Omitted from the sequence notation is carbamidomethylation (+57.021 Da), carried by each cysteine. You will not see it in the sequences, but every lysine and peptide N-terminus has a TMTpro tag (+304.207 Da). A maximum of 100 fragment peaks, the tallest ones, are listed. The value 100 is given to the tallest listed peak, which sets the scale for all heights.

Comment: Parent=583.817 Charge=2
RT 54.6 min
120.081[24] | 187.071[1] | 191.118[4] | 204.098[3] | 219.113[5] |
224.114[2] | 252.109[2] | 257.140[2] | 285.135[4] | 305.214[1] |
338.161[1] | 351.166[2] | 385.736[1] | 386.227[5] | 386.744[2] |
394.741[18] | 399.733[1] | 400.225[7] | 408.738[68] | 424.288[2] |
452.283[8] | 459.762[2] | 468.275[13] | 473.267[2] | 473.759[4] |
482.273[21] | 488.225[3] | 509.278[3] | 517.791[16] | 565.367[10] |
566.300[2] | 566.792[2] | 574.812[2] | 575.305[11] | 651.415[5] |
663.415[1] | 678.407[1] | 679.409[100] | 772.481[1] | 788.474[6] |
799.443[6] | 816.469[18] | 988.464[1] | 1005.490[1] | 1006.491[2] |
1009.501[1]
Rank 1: FLNHFAN 0.99
Calculated monoisotopic mass: 1165.6205 Da
Matched intensity: 86%
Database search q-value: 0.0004
Protein match: NADH dehydrogenase [ubiquinone] 1 alpha subcomplex subunit 9, mitochondrial (Ndufa9, Q9DC69)
Position in protein: 213-219
Measured neutral mass: 1165.619 Da
Stretches of unproven order: none
Interpreted peaks: immonium F at 120.081, y2-NH3 at 187.071, FA-CO internal at 191.118, y2 at 204.098, FA internal at 219.113, NH-CO internal at 224.114, NH internal at 252.109, HF-CO internal at 257.140, HF internal at 285.135, whole tag at 305.214, y3 at 351.166, b4-H2O^2 at 399.733, b4-NH3^2 at 400.225, b4^2 at 408.738, a1 at 424.288, b1 at 452.283, b5-H2O^2 at 473.267, b5-NH3^2 at 473.759, b5^2 at 482.273, y4 at 488.225, b6-NH3^2 at 509.278, b6^2 at 517.791, b2 at 565.367, parent-H2O^2 at 574.812, parent-NH3^2 at 575.305, a3 at 651.415, b3 at 679.409, a4 at 788.474, b4-NH3 at 799.443, b4 at 816.469

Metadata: Organism(s): Mus musculus. Sample details: extract: streptavidin-enriched biotinylated proteins; fraction: fraction 9. The digestion used trypsin. Fragmentation technique: HCD.